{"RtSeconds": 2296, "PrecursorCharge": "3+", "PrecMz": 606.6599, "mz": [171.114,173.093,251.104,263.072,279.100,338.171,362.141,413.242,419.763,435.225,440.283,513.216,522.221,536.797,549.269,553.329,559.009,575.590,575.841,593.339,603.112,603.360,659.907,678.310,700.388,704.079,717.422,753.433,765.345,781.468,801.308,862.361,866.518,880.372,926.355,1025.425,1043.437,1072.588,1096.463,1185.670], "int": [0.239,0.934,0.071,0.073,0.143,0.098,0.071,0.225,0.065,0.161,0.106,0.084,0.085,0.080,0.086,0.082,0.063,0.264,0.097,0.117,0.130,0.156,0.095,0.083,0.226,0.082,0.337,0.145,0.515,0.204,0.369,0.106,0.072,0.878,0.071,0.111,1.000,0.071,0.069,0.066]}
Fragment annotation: y2 +PG 173.09; b11 1072.59; b11++ 536.80; b12 +I 1185.67; b12++ 593.34; b14++ +VD 700.39
Ranking:
1. GPKFLKSGDAAIVDM(ox)VPG, 0.60
2. something else, 0.40
Neutral mass: 1816.958 Da

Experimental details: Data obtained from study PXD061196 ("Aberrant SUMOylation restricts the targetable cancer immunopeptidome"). Taxonomy: Homo sapiens. The experiment did not involve protease digestion of the sample. Precursors were fragmented using HCD; instrument: Q Exactive.